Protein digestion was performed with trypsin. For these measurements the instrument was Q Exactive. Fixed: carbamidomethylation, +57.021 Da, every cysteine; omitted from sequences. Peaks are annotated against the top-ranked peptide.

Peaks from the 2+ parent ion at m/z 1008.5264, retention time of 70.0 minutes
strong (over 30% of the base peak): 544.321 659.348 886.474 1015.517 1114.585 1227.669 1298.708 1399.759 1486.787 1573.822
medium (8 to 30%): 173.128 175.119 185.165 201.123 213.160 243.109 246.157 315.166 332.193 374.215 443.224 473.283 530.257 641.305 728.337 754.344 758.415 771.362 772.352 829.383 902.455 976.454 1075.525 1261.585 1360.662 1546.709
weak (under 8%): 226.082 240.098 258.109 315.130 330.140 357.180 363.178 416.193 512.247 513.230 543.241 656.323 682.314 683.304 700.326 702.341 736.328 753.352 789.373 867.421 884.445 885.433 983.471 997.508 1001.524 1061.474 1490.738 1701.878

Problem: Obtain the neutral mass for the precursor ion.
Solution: The m/z less the proton mass (1.00728), all multiplied by 2, is 2015.038 Da.

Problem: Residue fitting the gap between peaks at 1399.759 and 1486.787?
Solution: Gap: 87.028 | Match: serine (S) | Residue mass: 87.032

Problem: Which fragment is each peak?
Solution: 175.119: y1 +R; 246.157: y2 +A; 374.215: y3 +Q; 473.283: y4 +V; 544.321: y5 +A; 659.348: y6 +D; 758.415: y7 +V; 886.474: y8 +Q; 1015.517: y9 +E; 1114.585: y10 +V; 1227.669: y11 +L; 1298.708: y12 +A; 1399.759: y13 +T; 1486.787: y14 +S; 1573.822: y15 +S; 1701.878: y16 +Q; 201.123: b2 +SL; 315.166: b3 +N; 443.224: b4 +Q; 530.257: b5 +S; 789.373: b8 +STA; 902.455: b9 +L; 1001.524: b10 +V; 997.508: y9-H2O; 512.247: b5-H2O; 513.230: b5-NH3; 700.326: b7-H2O; 771.362: b8-H2O; 772.352: b8-NH3; 884.445: b9-H2O; 885.433: b9-NH3; 173.128: a2; 185.165: int(LV-CO); 213.160: int(LV); 240.098: int(EQ-H2O); 243.109: int(NQ); 258.109: int(EQ); 330.140: int(NQS); 357.180: int(VEQ)

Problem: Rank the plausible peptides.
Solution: SLNQSSTALVEQVDAVQAR, 90%

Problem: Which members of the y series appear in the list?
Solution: y1, y2, y3, y4, y5, y6, y7, y8, y9, y10, y11, y12, y13, y14, y15 and y16.

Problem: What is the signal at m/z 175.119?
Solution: The peak at m/z 175.119 is assigned to y1, which represents the last residue (R), charge 1+.